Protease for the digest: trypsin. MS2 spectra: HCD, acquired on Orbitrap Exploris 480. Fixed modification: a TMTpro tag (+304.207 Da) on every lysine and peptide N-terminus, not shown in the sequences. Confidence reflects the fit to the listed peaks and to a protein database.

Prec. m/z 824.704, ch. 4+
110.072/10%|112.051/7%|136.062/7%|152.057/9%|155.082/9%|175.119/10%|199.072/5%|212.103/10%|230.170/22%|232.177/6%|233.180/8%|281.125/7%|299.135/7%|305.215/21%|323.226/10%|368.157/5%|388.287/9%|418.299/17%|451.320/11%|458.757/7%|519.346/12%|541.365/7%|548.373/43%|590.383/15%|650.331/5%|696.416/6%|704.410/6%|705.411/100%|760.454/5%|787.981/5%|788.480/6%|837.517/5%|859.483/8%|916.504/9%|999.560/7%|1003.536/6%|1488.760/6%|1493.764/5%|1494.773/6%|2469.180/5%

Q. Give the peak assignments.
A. 451.32 [y1], 548.37 [y2], 541.37 [y4++], 787.98 [y8++], 837.52 [y9++], 418.30 [b1], 519.35 [b2], 590.38 [b3], 705.41 [b4], 859.48 [b6], 916.50 [b7], 1003.54 [b8], 155.08 [PG internal], 212.10 [PGG internal], 299.14 [PGGS internal], 110.07 [imm. H], 305.22 [cleaved tag], 788.48 [y8++ isotope]

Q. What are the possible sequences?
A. {"LTADPGGSSETSSQVLENHTKPK": 0.99}

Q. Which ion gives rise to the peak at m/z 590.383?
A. The peak at m/z 590.383 is assigned to b3, which represents the first 3 residues (LTA), charge 1+.